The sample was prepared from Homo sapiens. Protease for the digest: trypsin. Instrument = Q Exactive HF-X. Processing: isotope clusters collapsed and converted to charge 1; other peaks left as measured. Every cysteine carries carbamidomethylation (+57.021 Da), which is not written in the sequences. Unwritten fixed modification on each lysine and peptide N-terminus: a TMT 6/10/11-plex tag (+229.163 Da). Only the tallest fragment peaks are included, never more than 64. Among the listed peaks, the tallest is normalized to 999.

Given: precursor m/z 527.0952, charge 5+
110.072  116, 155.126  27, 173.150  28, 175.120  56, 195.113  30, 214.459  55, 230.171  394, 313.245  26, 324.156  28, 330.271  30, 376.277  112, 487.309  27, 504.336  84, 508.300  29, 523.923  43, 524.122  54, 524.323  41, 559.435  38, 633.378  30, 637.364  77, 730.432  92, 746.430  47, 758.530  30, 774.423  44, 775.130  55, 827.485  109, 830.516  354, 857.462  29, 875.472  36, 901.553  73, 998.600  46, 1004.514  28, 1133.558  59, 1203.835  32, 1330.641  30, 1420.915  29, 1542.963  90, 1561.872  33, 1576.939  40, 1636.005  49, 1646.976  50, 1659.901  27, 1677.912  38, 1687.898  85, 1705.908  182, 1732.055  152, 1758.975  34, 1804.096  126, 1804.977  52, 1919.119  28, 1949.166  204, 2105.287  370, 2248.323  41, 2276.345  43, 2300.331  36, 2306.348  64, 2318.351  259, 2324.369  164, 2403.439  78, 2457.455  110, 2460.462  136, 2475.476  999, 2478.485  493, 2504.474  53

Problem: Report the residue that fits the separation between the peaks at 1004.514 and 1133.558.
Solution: Difference 129.044, in line with glutamate (E) (residue mass 129.043).

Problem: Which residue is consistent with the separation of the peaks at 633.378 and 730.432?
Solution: It works out to 97.054, which fits proline (P) (residue mass 97.053).

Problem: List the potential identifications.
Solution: AAQHHTEEQSKVPPEQK
P(correct): 99%
Close rivals: -

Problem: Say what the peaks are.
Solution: 110.072 -> imm. H, 230.171 -> whole tag, 376.277 -> y1, 487.309 -> y2-17, 504.336 -> y2, 633.378 -> y3, 637.364 -> b4, 730.432 -> y4, 746.430 -> a5, 774.423 -> b5, 827.485 -> y5, 857.462 -> b6-18, 875.472 -> b6, 1004.514 -> b7, 1133.558 -> b8, 1330.641 -> b10-18, 1677.912 -> a11, 1687.898 -> b11-18, 1705.908 -> b11, 1804.977 -> b12

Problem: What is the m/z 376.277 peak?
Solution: m/z 376.277 is due to y1, that is, the last residue (K), charge 1+.

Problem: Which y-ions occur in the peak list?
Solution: y1, y2, y3, y4 and y5.

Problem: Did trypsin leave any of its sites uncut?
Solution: 1, after K11.

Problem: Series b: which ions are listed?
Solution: b4, b5, b6, b7, b8, b11 and b12.